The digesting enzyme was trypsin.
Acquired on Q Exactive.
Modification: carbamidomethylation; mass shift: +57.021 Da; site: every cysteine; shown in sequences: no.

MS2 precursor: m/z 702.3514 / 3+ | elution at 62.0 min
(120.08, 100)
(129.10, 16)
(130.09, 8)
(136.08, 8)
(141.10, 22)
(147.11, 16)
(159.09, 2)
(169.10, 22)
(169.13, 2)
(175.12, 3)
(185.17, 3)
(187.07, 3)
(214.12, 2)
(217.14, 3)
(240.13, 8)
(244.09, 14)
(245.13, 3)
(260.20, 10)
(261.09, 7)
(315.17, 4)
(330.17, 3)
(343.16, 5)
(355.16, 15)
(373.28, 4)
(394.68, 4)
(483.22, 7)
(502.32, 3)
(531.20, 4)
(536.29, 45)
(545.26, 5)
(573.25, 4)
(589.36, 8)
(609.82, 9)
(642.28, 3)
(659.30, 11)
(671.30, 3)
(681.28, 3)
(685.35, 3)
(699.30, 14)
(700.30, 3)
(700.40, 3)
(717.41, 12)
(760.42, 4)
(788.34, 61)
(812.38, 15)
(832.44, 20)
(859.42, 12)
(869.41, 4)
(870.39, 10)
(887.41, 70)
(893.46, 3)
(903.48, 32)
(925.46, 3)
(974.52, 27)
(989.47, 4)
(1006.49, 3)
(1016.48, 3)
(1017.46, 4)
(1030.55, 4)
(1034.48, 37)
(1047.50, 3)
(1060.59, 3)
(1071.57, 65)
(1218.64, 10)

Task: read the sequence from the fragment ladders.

Precursor: m/z 702.3514; charge: 3+; neutral mass: 2104.032 Da.

y series from the C-terminal end, starting value H2O + H+ (19.018):
y1 147.11: +128.09 = K
y2 260.20: +113.09 = L/I
y3 373.28: +113.08 = L/I
y4 502.32: +129.04 = E
y5 589.36: +87.04 = S
y6 717.41: +128.05 = Q
y7 832.44: +115.03 = D
y8 903.48: +71.04 = A
y9 974.52: +71.04 = A
y10 1071.57: +97.05 = P
y11 1218.64: +147.07 = F
From: last y ion; to: whole peptide (MH+); difference: 886.40 = a stretch of undetermined residues

b fragments, read from the N-terminus, starting with one proton (1.007):
b? 315.17: +314.16 = possibly K + W
b? 545.26: +230.09 = possibly E + T, or M + V
b? 659.30: +114.04 = N
b? 788.34: +129.04 = E
b? 887.41: +99.07 = V
b? 1034.48: +147.07 = F

The steps fix <314.16><230.09>NEVFPAADQSELLK, where a mass stands for residues that they leave open. Each L may be isoleucine.

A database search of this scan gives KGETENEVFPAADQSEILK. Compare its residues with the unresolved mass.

314.16: KGE, 314.159 by calculation
230.09: TE, 230.090 by calculation
The peptide's calculated mass is 2104.032 Da.

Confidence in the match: near certain
Identified fragments: 120.08 F immonium; 129.10 y1-H2O; 130.09 y1-NH3; 147.11 y1; 169.10 b2-NH3; 187.07 internal-GE; 240.13 internal-PAA; 244.09 internal-EN; 260.20 y2; 315.17 b3; 330.17 internal-SEI; 343.16 internal-NEV; 355.16 internal-PAAD; 373.28 y3; 394.68 b7²⁺; 483.22 internal-PAADQ; 502.32 y4; 536.29 y10²⁺; 545.26 b5; 589.36 y5; 609.82 y11²⁺; 642.28 b6-NH3; 659.30 b6; 717.41 y6; 788.34 b7; 832.44 y7; 859.42 a8; 869.41 b8-H2O; 870.39 b8-NH3; 887.41 b8; 903.48 y8; 974.52 y9; 1006.49 a9; 1017.46 b9-NH3; 1034.48 b9; 1071.57 y10; 1218.64 y11